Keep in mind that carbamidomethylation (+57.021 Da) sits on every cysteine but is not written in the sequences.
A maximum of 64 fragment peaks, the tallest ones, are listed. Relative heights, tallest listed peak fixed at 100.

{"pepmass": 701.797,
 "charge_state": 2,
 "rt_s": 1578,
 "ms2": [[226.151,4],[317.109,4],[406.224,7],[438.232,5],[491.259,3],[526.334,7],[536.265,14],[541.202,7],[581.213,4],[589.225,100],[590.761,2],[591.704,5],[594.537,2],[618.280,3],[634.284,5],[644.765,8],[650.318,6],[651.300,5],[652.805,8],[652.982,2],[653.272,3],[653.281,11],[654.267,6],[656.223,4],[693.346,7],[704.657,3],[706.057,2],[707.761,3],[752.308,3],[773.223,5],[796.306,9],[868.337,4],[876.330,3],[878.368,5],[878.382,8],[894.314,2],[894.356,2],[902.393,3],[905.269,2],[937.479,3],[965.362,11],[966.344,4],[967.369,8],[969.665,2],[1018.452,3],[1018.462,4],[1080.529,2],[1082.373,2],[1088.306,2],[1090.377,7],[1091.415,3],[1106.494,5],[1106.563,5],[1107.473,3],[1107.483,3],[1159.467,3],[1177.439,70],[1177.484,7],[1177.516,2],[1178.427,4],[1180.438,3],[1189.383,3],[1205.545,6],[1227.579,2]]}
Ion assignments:
536.265  y4
651.300  y5
894.314  y6
965.362  y7
1177.439  y9
589.225  y9²⁺
653.272  y10²⁺
226.151  b2
438.232  b4
752.308  b6
876.330  y6-H2O
644.765  y10-NH3²⁺
491.259  b5-H2O
652.805  parent-H3PO4²⁺
773.223  internal PDAY[Phospho]DM
Shortlist:
  PKPDAY[Phospho]DMMVR: 99%
PTMs: phosphorylation on Y6
Chemical formula: C57H92N15O20PS2
Calculated monoisotopic mass: 1401.5822 Da
Intensity explained: 54%
Cleavages seen: 6 of 10
Taxon: Homo sapiens
Measured neutral mass: 1401.579 Da

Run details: The material is from Homo sapiens. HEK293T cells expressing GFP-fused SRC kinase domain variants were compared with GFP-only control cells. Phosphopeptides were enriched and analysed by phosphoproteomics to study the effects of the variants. Sample conditions: strain: HEK293T; material: cell lysate; extract: TiO2 phosphopeptide enrichment. The digesting enzyme was trypsin.